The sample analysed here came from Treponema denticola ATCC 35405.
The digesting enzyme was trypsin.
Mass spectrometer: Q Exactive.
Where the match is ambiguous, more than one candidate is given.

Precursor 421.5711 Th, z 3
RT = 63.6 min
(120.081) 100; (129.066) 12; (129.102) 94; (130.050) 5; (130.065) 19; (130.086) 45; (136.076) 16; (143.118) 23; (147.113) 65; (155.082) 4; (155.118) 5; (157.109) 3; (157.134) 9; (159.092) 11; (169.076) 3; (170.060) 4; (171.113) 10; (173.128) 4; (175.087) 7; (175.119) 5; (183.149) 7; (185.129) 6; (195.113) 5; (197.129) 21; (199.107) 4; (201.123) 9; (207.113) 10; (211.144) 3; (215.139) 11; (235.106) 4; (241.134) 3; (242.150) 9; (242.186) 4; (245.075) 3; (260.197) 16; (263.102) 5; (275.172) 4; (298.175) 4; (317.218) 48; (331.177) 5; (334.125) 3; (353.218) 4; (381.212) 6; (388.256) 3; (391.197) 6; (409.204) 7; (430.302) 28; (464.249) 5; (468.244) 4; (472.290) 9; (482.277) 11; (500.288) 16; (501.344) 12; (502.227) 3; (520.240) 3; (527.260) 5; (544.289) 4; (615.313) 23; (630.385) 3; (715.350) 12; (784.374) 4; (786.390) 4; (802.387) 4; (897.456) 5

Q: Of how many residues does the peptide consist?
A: 11 residues.

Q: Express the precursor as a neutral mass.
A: The neutral mass is 1261.691 Da, from (m/z − 1.00728) × 3.

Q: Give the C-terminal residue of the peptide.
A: Lysine [K].

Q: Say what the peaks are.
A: y1 = 147.113, y2 = 260.197, y3 = 317.218, y4 = 430.302, y5 = 501.344, y6 = 630.385, y1-H2O = 129.102, y1-NH3 = 130.086, y2-H2O = 242.186, b3-H2O = 353.218, b4-H2O = 500.288, b5-H2O = 615.313, a2 = 215.139, LG-CO internal = 143.118, AL-CO internal = 157.134, LG internal = 171.113, AL internal = 185.129, FD-CO internal = 235.106, ALG internal = 242.150, DE internal = 245.075, FD internal = 263.102, KFD internal = 391.197, KFDE internal = 520.240, immonium F = 120.081

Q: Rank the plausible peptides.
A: EIKFDEALGLK, probability 0.99

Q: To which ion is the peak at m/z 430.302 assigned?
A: m/z 430.302 represents y4, namely the last 4 residues (LGLK), charge 1+.

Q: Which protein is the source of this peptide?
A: Glycosyl hydrolase, family 2 (TDE_1730, Q73LY2), residues 573 to 583.

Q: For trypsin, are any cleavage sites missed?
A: Yes: after K3 (1 in all).